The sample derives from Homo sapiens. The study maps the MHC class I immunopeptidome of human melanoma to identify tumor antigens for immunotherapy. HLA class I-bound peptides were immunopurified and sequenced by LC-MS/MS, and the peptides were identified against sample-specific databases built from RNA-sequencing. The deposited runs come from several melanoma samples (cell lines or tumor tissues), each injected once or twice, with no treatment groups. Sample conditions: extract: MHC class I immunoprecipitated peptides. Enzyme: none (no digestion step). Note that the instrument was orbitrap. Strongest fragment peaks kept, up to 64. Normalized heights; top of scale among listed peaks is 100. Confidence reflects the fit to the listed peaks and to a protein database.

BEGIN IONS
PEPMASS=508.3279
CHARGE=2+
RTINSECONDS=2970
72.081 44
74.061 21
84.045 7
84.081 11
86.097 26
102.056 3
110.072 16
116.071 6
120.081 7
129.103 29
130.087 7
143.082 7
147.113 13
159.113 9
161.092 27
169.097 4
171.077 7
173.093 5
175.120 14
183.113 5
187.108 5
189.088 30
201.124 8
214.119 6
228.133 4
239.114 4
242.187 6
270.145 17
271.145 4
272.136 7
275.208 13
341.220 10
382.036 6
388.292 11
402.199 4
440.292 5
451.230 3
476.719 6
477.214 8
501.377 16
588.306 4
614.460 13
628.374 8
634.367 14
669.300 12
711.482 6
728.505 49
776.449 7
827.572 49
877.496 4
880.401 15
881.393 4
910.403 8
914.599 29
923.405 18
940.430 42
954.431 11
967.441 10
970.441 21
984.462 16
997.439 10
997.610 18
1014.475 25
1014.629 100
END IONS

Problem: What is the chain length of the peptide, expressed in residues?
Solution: Number of residues: 9.

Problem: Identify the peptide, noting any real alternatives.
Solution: TSVNILLKK (prob. 99%)

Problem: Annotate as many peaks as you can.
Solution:
827.572,y7
728.505,y6
72.081,immonium V
189.088,b2
129.103,y1-H2O
914.599,y8
161.092,a2
86.097,immonium L/I
74.061,a1
270.145,b3-H2O
501.377,y4
147.113,y1
614.460,y5
275.208,y2
84.081,immonium K-NH3
388.292,y3
341.220,int. NIL
159.113,int. SV-CO
130.087,y1-NH3
171.077,b2-H2O
214.119,int. VN
242.187,int. LK
711.482,y6-NH3
187.108,int. SV
402.199,b4
169.097,int. SV-H2O
228.133,int. NI

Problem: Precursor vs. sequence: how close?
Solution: m/z calculated: 508.3291. Resulting error: -2.4 ppm.

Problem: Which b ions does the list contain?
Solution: b2 and b4.

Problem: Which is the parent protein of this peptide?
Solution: Spectrin beta chain, non-erythrocytic 1 (SPTBN1, Q01082), residues 1413 to 1421; it is shared, with other genes numbering 1.

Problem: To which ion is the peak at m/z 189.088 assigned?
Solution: m/z 189.088 corresponds to b2, i.e. the first 2 residues (TS), charge 1+.